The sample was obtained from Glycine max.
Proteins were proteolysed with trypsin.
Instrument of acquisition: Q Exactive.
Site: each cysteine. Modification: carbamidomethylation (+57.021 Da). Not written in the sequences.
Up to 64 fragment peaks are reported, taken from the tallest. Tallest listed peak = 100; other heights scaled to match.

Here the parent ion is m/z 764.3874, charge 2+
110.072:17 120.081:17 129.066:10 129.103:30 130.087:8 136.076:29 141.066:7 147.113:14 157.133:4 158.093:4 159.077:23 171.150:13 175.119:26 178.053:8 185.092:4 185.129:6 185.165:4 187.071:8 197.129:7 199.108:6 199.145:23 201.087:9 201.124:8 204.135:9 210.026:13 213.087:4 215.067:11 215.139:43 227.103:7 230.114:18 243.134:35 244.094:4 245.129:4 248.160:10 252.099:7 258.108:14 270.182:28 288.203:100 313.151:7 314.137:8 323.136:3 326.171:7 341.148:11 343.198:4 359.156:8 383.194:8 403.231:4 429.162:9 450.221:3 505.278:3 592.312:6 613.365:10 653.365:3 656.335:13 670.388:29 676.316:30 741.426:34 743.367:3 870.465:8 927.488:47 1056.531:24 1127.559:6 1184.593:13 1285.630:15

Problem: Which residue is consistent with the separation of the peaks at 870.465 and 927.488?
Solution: gap=57.023; residue=glycine (G); residue mass=57.021

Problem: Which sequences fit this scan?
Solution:
1. LETGAEGEAGPLDLR (99%)

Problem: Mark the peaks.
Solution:
- y2+, 288.203
- y9+, 927.488
- a2+, 215.139
- b2+, 243.134
- y7+, 741.426
- y6+, 670.388
- y1+, 175.119
- y10+, 1056.531
- TG internal, 159.077
- TGA internal, 230.114
- y13+, 1285.630
- GAE internal, 258.108
- y12+, 1184.593
- y5+, 613.365
- GA internal, 129.066
- AE internal, 201.087
- y8+, 870.465
- b4-H2O+, 383.194
- EG internal, 187.071
- ETGA internal, 359.156
- TG-H2O internal, 141.066
- b3-H2O+, 326.171
- y11+, 1127.559
- y1-NH3+, 158.093
- y3+, 403.231
- y6-NH3+, 653.365